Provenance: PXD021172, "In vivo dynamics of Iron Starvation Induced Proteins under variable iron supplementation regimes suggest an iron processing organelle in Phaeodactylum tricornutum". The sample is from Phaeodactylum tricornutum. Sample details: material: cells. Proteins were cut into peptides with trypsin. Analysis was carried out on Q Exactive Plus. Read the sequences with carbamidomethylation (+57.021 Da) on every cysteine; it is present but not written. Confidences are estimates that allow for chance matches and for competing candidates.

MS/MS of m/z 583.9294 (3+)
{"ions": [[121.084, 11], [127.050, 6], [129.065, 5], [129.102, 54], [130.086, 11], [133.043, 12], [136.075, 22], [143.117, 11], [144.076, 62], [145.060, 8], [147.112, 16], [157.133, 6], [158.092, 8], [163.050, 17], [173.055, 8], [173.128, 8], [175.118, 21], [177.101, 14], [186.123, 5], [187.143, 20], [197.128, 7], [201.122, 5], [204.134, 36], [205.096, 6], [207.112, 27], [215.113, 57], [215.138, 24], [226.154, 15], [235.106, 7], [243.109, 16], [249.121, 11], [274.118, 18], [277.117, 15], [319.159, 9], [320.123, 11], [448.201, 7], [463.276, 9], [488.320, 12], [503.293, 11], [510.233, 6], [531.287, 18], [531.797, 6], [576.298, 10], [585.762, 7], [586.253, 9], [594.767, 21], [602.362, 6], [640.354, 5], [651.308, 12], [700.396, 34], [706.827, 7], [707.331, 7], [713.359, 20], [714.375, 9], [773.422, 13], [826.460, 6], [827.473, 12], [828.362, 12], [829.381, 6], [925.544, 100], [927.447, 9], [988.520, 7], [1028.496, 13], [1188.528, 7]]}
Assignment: DGFEICTVDHKEDGK, 99%
Calculated monoisotopic mass: 1748.7676 Da
Precursor error: -0.7 ppm
From protein: Calcineurin-like phosphoesterase domain-containing protein (PHATRDRAFT_48680, B7G833)
Species: Phaeodactylum tricornutum
Measured neutral mass: 1748.766 Da
Peak labels: y1 +K (147.112), y2 +G (204.134), y3 +D (319.159), y4 +E (448.201), y5 +K (576.298), y6 +H (713.359), y8 +VD (927.447), y9 +T (1028.496), y10 +C (1188.528), y10++ (594.767), y11++ +I (651.308), b2 +DG (173.055), b3 +F (320.123), y1-H2O (129.102), y1-NH3 (130.086), y2-H2O (186.123), y10-H2O++ (585.762), y10-NH3++ (586.253), y12-H2O++ (706.827), a2 (145.060), imm C(cam) (133.043), y12-H2O++ M+1 (707.331)